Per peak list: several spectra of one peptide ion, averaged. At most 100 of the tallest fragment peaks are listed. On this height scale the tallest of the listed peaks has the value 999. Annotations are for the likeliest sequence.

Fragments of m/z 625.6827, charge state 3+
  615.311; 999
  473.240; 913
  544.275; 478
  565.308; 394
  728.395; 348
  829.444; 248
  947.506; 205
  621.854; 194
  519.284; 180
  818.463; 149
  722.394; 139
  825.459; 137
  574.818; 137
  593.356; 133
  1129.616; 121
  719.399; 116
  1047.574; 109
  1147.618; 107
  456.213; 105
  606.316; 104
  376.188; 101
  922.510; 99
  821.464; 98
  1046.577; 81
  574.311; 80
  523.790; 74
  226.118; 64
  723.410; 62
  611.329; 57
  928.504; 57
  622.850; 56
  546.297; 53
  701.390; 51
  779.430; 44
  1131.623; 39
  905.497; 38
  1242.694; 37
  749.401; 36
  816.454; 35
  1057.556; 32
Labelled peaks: 376.188: y4, 473.240: y5 +P, 544.275: y6 +A, 615.311: y7 +A, 728.395: y8 +L, 829.444: y9 +T, 928.504: y10 +V, 1057.556: y11 +E, 825.459: y17^2+, 574.311: y18^3+ +A, 226.118: b3 +GPA, 519.284: b6 +PPV, 606.316: b7 +S, 719.399: b8 +L, 818.463: b9 +V, 947.506: b10 +E, 1046.577: b11 +V, 1147.618: b12 +T, 456.213: y5-NH3, 816.454: y17-H2O^2+, 701.390: b8-H2O, 1129.616: b12-H2O, 1242.694: b13-H2O, 593.356: int(PPVSLV)
Assignment: GPAPPVSLVEVTLAAPGSGR
Match confidence: very high, 99%
Modified residues: none; Formula: C83H139N23O26; Intensity explained: 75%; Backbone bonds with an ion: 13 of 19; Order taken from the database: G1-P2, P4-V6, G17-R20

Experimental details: The sample under study is from Zea mays. MS/MS fragmentation: CID.